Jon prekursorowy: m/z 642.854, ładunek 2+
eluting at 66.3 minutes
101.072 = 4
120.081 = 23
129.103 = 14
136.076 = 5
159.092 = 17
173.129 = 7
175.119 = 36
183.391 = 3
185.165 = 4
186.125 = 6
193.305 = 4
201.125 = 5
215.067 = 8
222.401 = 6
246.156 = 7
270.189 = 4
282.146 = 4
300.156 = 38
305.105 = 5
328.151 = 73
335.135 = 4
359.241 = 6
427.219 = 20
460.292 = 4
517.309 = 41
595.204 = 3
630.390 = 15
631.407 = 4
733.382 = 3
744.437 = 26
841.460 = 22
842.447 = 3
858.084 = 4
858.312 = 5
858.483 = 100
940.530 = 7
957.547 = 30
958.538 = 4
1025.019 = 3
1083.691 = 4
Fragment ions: 175.12 -> y1 | 215.07 -> b2 | 246.16 -> y2 | 300.16 -> a3 | 328.15 -> b3 | 359.24 -> y3 | 427.22 -> b4 | 460.29 -> y4 | 517.31 -> y5 | 630.39 -> y6 | 744.44 -> y7 | 841.46 -> y8-NH3 | 858.48 -> y8 | 940.53 -> y9-NH3 | 957.55 -> y9
Ranked matches:
1. (+27.99)-ADLVNNLGTIAR - 0.90
Modifications: formylation on the N-terminus
Molecular formula: C54H93N17O19
Calculated monoisotopic mass: 1283.6834 Da
Share of listed intensity explained: 74%
Bonds covered: 10 of 11
From protein: Histidine kinase/HSP90-like ATPase domain-containing protein (SMACR_04445, A0A8S8ZWW4)
Residues: 88-99
Measured neutral mass: 1283.693 Da

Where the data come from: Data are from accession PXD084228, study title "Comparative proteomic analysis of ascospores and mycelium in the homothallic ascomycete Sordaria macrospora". Material from Sordaria macrospora was analysed. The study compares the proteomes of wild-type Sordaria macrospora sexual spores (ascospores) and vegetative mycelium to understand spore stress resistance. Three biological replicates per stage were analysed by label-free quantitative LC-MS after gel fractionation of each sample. The sample: genotype: wild type; medium: SWG medium. The protein sample was treated with trypsin for digestion. Mass spectrometer Q Exactive HF, fragmentation HCD.